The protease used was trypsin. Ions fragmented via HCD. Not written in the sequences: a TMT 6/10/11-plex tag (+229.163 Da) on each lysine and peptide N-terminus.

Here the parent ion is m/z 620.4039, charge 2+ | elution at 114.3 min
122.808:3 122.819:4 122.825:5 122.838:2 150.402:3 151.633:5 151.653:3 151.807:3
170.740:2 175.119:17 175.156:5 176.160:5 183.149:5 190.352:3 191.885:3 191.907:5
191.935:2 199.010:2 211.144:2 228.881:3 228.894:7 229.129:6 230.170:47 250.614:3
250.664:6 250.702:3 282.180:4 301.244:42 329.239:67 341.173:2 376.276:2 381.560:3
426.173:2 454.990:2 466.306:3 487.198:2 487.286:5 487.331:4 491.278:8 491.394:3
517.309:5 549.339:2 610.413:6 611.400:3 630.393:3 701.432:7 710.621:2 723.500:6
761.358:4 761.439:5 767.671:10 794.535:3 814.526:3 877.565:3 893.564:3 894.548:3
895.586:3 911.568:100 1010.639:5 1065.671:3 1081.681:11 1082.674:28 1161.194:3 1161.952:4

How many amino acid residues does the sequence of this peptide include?
10 residues long.

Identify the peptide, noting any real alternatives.
- VPIALATVAR	0.99

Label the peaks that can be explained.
[(911.568, "y9"), (329.239, "b1"), (230.170, "tag ion"), (301.244, "a1"), (175.119, "y1"), (701.432, "y7"), (610.413, "b4"), (723.500, "b5"), (229.129, "y2-NH3"), (183.149, "internal PI-CO"), (517.309, "y5"), (282.180, "internal PIA"), (794.535, "b6"), (893.564, "y9-H2O"), (466.306, "internal PIALA"), (611.400, "prec-H2O++"), (630.393, "y6"), (894.548, "y9-NH3"), (895.586, "b7"), (877.565, "b7-H2O"), (211.144, "internal PI")]

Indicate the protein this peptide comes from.
FAD-dependent oxidoreductase (HWN39_08870, A0A7Y7UIM5), residues 297 to 306; number of other genes with the same peptide: 3.

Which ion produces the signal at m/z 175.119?
m/z 175.119 is y1: the last residue (R), charge 1+.

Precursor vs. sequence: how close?
The expected m/z is 620.4030, making the error +1.5 ppm.

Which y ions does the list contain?
y1, y5, y6, y7 and y9.